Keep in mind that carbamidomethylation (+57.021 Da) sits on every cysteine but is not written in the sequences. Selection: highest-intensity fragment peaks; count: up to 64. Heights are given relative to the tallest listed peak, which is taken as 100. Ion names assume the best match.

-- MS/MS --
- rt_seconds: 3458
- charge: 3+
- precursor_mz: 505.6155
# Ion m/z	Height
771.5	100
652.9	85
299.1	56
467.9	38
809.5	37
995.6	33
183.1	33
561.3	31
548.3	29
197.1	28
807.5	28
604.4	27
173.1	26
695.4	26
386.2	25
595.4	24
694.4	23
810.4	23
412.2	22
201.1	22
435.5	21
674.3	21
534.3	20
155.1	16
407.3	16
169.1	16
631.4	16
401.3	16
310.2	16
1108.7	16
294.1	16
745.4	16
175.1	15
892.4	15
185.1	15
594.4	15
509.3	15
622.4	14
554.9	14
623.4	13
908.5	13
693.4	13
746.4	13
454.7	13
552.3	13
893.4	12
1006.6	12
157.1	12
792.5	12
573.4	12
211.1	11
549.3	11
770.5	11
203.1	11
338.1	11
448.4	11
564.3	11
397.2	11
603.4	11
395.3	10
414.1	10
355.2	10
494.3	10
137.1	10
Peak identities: 185.1 (y1 +R[Label:13C(6)15N(4)]), 299.1 (y2 +N), 414.1 (y3 +D), 561.3 (y4 +F), 674.3 (y5 +I), 771.5 (y6 +P), 386.2 (y6 2+), 908.5 (y7 +H), 454.7 (y7 2+), 995.6 (y8 +S), 1108.7 (y9 +L), 554.9 (y9 2+), 604.4 (y10 2+ +V), 652.9 (y11 2+ +P), 467.9 (y12 3+ +P), 211.1 (b2 +LP), 407.3 (b4 +PV), 412.2 (b8-H2O 2+), 183.1 (a2)
Proposed peptide: LPPVLSHPIFDNR[Label:13C(6)15N(4)] (0.99)
PTMs: a heavy SILAC label on R13
Precursor mass error: -2.2 ppm
Share of listed intensity explained: 44%
Backbone bonds with an ion: 12 of 12
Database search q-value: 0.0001
Source protein: Transcription factor p65 (RELA, Q04206)
Neutral mass: 1513.825 Da

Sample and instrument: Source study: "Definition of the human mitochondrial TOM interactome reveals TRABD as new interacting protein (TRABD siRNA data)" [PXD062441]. Organism: Homo sapiens. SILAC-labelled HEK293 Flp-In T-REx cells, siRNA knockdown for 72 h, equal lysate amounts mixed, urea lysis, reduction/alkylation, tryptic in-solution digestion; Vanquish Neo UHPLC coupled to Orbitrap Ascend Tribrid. Experimental condition: strain: HEK293 Flp-In T-REx; material: whole cell lysate; medium: SILAC DMEM high glucose with 10% dialyzed FBS; time: 72 h after siRNA transfection; silac mix: TRABD siRNA versus non-targeting siRNA. Protease: trypsin. Which instrument and fragmentation? Orbitrap Ascend and HCD. Fragment m/z values are accurate only to about 0.5.